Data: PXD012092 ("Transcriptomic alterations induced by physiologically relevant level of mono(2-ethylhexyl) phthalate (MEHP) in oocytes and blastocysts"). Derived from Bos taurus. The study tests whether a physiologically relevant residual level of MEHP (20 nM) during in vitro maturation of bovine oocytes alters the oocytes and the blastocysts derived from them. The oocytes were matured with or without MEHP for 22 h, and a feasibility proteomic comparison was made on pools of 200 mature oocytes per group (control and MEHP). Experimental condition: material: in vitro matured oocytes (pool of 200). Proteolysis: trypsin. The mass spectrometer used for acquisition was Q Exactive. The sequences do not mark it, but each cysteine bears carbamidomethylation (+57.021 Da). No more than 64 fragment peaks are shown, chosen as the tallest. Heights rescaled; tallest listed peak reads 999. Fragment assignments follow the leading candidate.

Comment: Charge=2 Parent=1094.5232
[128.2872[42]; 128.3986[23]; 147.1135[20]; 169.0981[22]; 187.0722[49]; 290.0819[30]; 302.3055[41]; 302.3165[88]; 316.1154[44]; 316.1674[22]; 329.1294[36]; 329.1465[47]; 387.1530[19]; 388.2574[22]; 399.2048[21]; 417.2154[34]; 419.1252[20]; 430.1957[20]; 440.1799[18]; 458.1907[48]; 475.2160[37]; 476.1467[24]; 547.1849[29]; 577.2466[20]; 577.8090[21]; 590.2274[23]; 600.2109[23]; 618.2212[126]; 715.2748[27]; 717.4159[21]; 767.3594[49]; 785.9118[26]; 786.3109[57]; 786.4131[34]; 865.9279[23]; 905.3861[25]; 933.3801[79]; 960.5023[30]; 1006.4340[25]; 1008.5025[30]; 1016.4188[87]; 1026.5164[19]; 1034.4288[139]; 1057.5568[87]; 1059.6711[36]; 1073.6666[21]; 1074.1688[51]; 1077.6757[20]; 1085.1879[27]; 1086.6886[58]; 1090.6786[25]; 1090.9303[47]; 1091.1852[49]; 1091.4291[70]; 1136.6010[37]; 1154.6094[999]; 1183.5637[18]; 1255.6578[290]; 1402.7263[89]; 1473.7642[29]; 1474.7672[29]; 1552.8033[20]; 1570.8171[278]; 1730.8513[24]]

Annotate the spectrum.
147.1135: y1; 169.0981: internal PA; 187.0722: internal GE; 290.0819: internal EC; 316.1154: internal GEE; 316.1674: internal PAF; 329.1294: internal CPA; 329.1465: b4; 387.1530: internal AGEE; 388.2574: y3; 417.2154: internal PAFT; 419.1252: internal EEC; 430.1957: a5; 440.1799: b5-H2O; 458.1907: b5; 476.1467: internal GEEC; 577.8090: y11^2; 590.2274: a6; 600.2109: b6-H2O; 618.2212: b6; 715.2748: b7; 717.4159: y6; 785.9118: y15^2; 786.3109: b8; 786.4131: y15^2 isotope; 865.9279: y16^2; 905.3861: a9; 933.3801: b9; 960.5023: y9; 1006.4340: a10; 1016.4188: b10-H2O; 1034.4288: b10; 1057.5568: y10; 1136.6010: y11-H2O; 1154.6094: y11; 1255.6578: y12; 1402.7263: y13; 1473.7642: y14; 1474.7672: y14 isotope; 1552.8033: y15-H2O; 1570.8171: y15; 1730.8513: y16

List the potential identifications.
AAGEECPAFTPPGGETLDQLK (very high, 99%)

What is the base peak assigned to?
m/z 1154.6094 is assigned as y11, that is, the last 11 residues (PPGGETLDQLK), charge 1+.

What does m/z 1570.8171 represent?
The signal at m/z 1570.8171 corresponds to y15, namely the last 15 residues (PAFTPPGGETLDQLK), charge 1+.

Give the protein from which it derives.
Fructose-2,6-bisphosphatase TIGAR (TIGAR, Q1JQA7), residues 109 to 129.

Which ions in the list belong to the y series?
y1, y3, y6, y9, y10, y11, y12, y13, y14, y15 and y16.